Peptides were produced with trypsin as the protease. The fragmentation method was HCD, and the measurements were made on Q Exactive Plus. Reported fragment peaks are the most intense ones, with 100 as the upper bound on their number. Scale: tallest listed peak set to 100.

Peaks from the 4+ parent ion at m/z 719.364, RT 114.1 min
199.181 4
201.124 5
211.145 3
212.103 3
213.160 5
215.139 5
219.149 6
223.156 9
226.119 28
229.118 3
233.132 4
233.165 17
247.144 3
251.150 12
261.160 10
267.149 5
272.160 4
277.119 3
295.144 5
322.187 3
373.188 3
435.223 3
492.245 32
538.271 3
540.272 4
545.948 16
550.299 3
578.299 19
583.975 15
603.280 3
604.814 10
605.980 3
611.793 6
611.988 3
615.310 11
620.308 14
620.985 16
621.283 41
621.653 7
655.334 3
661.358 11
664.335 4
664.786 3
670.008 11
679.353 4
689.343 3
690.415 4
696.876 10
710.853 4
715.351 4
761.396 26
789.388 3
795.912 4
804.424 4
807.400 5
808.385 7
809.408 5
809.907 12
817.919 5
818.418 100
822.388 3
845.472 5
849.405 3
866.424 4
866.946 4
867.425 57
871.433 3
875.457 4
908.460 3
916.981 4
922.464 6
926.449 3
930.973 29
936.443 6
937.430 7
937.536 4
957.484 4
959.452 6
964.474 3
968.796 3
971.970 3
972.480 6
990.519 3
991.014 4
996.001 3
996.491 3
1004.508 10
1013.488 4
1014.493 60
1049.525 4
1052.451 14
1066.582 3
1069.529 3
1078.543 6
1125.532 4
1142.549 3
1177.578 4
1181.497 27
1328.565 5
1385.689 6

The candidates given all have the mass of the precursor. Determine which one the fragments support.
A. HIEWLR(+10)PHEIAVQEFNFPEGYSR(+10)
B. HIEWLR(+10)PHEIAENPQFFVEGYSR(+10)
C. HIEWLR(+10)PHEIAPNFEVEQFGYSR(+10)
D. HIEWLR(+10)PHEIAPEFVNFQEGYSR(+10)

Option B, HIEWLR(+10)PHEIAENPQFFVEGYSR(+10). Matched b and y ion counts: 10 for A, 23 for B, 9 for C and 11 for D.

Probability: 99%
Fragment matches:
272.160: y(2)
435.223: y(3)
492.245: y(4)
621.283: y(5)
867.425: y(7)
1014.493: y(8)
1142.549: y(9)
620.308: y(10)^2
251.150: b(2)
679.353: b(5)
845.472: b(6)
604.814: b(9)^2
661.358: b(10)^2
696.876: b(11)^2
761.396: b(12)^2
818.418: b(13)^2
545.948: b(13)^3
866.946: b(14)^2
578.299: b(14)^3
930.973: b(15)^2
620.985: b(15)^3
1004.508: b(16)^2
670.008: b(16)^3
603.280: y(5)-H2O
996.491: y(8)-H2O
1125.532: y(9)-NH3
611.793: y(10)-NH3^2
809.408: b(13)-H2O^2
809.907: b(13)-NH3^2
922.464: b(15)-NH3^2
996.001: b(16)-NH3^2
1069.529: b(17)-NH3^2
223.156: a(2)
201.124: int(VE-CO)
212.103: int(NP)
219.149: int(FV-CO)
226.119: int(PQ)
229.118: int(VE)
247.144: int(FV)
267.149: int(FF-CO)
295.144: int(FF)
373.188: int(PQF)